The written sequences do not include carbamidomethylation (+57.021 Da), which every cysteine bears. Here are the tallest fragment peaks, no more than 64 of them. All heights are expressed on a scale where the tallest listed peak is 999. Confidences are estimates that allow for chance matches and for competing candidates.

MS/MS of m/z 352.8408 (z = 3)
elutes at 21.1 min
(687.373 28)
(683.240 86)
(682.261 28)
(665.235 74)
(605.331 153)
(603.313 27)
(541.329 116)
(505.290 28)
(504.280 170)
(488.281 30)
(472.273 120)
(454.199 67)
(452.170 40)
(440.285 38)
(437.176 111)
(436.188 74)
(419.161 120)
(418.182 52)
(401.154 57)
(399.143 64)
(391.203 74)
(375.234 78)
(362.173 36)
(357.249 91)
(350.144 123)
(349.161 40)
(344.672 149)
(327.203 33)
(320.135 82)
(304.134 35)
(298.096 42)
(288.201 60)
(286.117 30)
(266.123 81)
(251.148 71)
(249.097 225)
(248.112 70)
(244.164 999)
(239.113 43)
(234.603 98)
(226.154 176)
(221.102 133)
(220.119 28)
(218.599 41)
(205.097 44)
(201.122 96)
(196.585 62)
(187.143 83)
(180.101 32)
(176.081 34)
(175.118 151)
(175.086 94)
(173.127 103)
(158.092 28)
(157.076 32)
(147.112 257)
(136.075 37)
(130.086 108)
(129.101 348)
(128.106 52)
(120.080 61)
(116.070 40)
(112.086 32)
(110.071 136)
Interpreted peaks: y1+ +K (147.112); y2+ +P (244.164); y3+ +L (357.249); y4+ +D (472.273); y5+ +M (603.313); b2+ +QH (266.123); b4+ +TS (454.199); y1-H2O+ (129.101); y1-NH3+ (130.086); y2-H2O+ (226.154); b2-H2O+ (248.112); b2-NH3+ (249.097); b3-H2O+ (349.161); b3-NH3+ (350.144); b3-H2O++ (175.086); b4-H2O+ (436.188); b4-NH3+ (437.176); b4-H2O++ (218.599); b6-H2O+ (682.261); b6-NH3+ (683.240); HT-H2O internal (221.102); HT internal (239.113); immonium H (110.071)
Potential peptides:
#1 QHTSMDLPK	99%
Chemical formula: C44H73N13O15S; Theoretical neutral mass: 1055.5070 Da; Share of listed intensity explained: 57%; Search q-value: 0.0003; Protein match: RNA-binding protein 10 (RBM10, P98175); Residues: 707-715; Species: Homo sapiens

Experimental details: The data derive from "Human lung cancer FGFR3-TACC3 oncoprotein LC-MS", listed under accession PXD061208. The sample analysed here came from Homo sapiens. Sample details: strain: A549; material: cell lysate immunoprecipitate; genotype: FGFR3 overexpression; extract: anti-FLAG immunoprecipitation. Protein cleavage by trypsin. Instrument: Orbitrap Exploris 480, HCD.